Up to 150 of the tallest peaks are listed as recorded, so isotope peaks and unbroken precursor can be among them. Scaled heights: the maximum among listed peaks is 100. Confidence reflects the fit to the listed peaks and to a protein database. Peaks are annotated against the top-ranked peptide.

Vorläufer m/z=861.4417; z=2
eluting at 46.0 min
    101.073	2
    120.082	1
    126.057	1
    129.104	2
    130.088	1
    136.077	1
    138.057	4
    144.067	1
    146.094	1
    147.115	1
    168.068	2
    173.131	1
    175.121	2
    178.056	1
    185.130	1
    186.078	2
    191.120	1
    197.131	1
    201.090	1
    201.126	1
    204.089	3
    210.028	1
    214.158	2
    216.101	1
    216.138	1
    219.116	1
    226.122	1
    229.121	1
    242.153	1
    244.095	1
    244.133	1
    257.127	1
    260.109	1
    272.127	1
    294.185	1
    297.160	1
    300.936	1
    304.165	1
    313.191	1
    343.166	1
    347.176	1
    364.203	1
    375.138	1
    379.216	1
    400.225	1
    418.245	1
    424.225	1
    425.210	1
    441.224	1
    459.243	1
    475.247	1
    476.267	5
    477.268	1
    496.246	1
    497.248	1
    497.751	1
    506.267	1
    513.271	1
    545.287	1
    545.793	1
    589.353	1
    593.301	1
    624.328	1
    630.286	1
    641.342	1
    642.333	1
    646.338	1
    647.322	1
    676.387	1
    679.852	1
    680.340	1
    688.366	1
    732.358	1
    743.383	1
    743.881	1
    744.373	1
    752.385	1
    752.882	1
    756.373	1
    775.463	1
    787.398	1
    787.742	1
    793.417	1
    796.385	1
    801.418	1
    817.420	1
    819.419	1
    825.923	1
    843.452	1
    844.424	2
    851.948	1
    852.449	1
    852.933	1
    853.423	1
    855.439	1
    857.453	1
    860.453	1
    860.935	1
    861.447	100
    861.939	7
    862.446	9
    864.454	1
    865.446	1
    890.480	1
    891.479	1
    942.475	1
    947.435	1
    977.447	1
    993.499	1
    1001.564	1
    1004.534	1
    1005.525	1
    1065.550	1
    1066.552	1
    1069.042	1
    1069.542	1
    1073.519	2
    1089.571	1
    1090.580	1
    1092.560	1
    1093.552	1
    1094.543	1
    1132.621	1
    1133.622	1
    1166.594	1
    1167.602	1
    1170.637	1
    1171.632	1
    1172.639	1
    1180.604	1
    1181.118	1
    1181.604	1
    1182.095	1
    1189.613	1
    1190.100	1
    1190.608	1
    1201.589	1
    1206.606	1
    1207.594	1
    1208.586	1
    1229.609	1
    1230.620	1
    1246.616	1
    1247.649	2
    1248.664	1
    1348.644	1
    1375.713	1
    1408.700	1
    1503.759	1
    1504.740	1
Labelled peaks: 861.447 (precursor^2), 476.267 (y4), 1247.649 (y11), 175.121 (y1), 101.073 (imm(Q)), 852.933 (precursor-17^2), 1004.534 (y9), 676.387 (y6), 1503.759 (y13), 743.881 (y13-17^2), 890.480 (y8), 775.463 (y7), 120.082 (imm(F)), 347.176 (b3), 852.449 (precursor-18^2), 679.852 (y12-17^2), 219.116 (b2), 191.120 (a2), 477.268 (y4 iso1), 752.385 (y13^2), 743.383 (y13-18^2), 1132.621 (y10), 817.420 (y14-17^2), 459.243 (y4-17), 1375.713 (y12), 752.882 (y13^2 iso1), 1246.616 (b11), 891.479 (y8 iso1), 1229.609 (b11-17), 589.353 (y5), 1230.620 (b11-17 iso1), 379.216 (y3), 825.923 (y14^2), 624.328 (y11^2), 947.435 (b8), 688.366 (y12^2), 1133.622 (y10 iso1)
Proposed sequence: AFQQN[Deamidated]KNDVSIPGFR
Confidence: 98%
Theoretical neutral mass: 1720.8533 Da
Mass error: +9.0 ppm
Share of listed intensity explained: 59%
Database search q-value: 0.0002

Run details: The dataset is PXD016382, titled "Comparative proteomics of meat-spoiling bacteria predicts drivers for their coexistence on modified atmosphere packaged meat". Experimental condition: material: bacterial cells; medium: meat simulation medium; time: exponential growth phase. Cleavage enzyme: trypsin. Acquisition details: instrument Q Exactive HF-X, fragmentation HCD.